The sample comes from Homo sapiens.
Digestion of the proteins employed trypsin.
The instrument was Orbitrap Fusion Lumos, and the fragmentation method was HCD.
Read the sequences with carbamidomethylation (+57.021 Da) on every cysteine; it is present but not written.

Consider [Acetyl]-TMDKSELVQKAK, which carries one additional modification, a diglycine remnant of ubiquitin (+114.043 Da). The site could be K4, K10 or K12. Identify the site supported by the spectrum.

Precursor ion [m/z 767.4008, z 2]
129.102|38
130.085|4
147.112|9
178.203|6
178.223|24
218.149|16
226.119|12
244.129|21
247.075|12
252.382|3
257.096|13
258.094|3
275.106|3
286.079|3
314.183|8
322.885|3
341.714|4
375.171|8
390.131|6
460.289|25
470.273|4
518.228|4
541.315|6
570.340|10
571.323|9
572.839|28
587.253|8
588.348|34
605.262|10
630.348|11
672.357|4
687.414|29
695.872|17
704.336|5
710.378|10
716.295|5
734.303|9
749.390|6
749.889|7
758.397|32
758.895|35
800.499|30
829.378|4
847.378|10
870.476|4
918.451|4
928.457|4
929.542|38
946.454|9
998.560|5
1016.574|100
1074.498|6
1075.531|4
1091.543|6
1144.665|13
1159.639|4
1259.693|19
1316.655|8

Site: K10. Peptide: [Acetyl]-TMDKSELVQK[GG]AK. Looking at y1 at 147.112, y2 at 218.149 and b10 at 1316.655, the match is with K10, not with K12. y4 at 588.348, y7 at 929.542 and y8 at 1016.574 can be matched with the modification on K10, but not with it on K4.

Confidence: almost certain
Peak annotations: 129.102 is y1-18 | 130.085 is y1-17 | 147.112 is y1 | 218.149 is y2 | 244.129 is internal DK | 247.075 is internal MD | 257.096 is b2-18 | 275.106 is b2 | 314.183 is internal K[GG]A | 375.171 is internal MDK | 390.131 is b3 | 460.289 is y3 | 470.273 is internal VQK[GG] | 518.228 is b4 | 571.323 is y4-17 | 572.839 is y9^2 | 587.253 is b5-18 | 588.348 is y4 | 605.262 is b5 | 630.348 is y10^2 | 687.414 is y5 | 695.872 is y11^2 | 716.295 is b6-18 | 734.303 is b6 | 758.397 is precursor-18^2 | 758.895 is precursor-17^2 | 800.499 is y6 | 829.378 is b7-18 | 847.378 is b7 | 928.457 is b8-18 | 929.542 is y7 | 946.454 is b8 | 998.560 is y8-18 | 1016.574 is y8 | 1144.665 is y9 | 1259.693 is y10 | 1316.655 is b10